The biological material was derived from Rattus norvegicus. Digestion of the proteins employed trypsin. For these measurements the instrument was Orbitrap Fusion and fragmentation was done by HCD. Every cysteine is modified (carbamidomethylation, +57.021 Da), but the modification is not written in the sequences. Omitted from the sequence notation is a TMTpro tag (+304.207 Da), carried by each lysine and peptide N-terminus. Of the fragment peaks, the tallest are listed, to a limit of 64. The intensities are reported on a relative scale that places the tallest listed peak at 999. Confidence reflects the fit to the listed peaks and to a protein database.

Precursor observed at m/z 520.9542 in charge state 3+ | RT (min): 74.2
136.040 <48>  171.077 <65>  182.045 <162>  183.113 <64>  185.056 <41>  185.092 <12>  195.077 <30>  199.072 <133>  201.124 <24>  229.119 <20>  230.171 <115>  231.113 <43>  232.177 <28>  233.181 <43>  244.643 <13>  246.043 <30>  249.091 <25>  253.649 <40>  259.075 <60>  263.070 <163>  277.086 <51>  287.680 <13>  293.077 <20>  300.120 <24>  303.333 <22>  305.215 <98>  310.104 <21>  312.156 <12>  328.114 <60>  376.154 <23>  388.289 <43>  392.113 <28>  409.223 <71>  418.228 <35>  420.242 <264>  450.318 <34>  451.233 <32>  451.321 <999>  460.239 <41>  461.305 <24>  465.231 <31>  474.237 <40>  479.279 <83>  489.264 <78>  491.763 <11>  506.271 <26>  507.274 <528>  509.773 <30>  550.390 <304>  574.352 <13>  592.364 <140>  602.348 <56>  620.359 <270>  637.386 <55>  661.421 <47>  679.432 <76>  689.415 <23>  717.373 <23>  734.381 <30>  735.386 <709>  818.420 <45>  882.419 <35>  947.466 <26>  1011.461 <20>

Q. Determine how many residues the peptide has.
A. A total of 8 residues.

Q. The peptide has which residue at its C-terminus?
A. Lysine, K.

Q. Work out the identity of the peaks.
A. y1 451.321, b4 735.386, b2 507.274, y2 550.390, b3 620.359, b1 420.242, int DM(ox) 263.070, a3 592.364, cleaved tag 305.215, a2 479.279, b2-H2O 489.264, y3 679.432, int SL-H2O 183.113, int M(ox)E-H2O 259.075, b3-H2O 602.348, int M(ox)E 277.086, y3-H2O 661.421, b5-CH4SO 818.420, b5 882.419, int DM(ox)E 392.113, b6-CH4SO 947.466, int M(ox)E-CO 249.091, int SL 201.124, int LDM(ox) 376.154, b4-H2O 717.373, int LD 229.119, b6 1011.461

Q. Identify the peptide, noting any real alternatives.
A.
  DSLDM(ox)EVK	very high

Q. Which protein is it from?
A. Endophilin-A1 (Sh3gl2, O35179), residues 129 to 136.